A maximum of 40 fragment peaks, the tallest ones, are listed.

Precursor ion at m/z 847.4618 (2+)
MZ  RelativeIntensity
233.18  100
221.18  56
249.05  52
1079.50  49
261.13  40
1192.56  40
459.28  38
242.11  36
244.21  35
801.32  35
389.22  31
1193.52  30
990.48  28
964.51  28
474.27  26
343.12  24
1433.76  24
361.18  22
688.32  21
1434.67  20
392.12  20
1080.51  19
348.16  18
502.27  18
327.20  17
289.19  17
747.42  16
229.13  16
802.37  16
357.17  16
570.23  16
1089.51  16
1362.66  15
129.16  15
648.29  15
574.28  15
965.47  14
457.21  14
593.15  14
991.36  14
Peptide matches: {"FIAGLLDYLNN[+0.9840]SKPK": "secure, 98%"}
Elemental formula: C79H124N18O23
Theoretical neutral mass: 1692.9087 Da
Backbone bonds with an ion: 11 of 14
Species: Trichodesmium erythraeum
Stretches of unproven order: F1-I2, S12-K13, P14-K15
Interpreted peaks: {"129.16": "y1-H2O", "233.18": "a2", "244.21": "y2", "261.13": "b2", "361.18": "a4", "389.22": "b4", "459.28": "y4", "474.27": "a5", "502.27": "b5", "574.28": "y5", "688.32": "y6", "801.32": "y7", "802.37": "y7 isotope", "964.51": "y8", "965.47": "y8 isotope", "1079.50": "y9", "1080.51": "y9 isotope", "1192.56": "y10", "1193.52": "y10 isotope", "1362.66": "y12", "1433.76": "y13", "1434.67": "y13 isotope"}

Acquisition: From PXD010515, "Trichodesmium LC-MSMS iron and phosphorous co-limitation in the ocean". Organism: Trichodesmium erythraeum IMS101. Experimental condition: strain: IMS101. Digestion was done with trypsin. Mass spectrometer used: Orbitrap Fusion. Fragment m/z values are accurate only to about 0.5.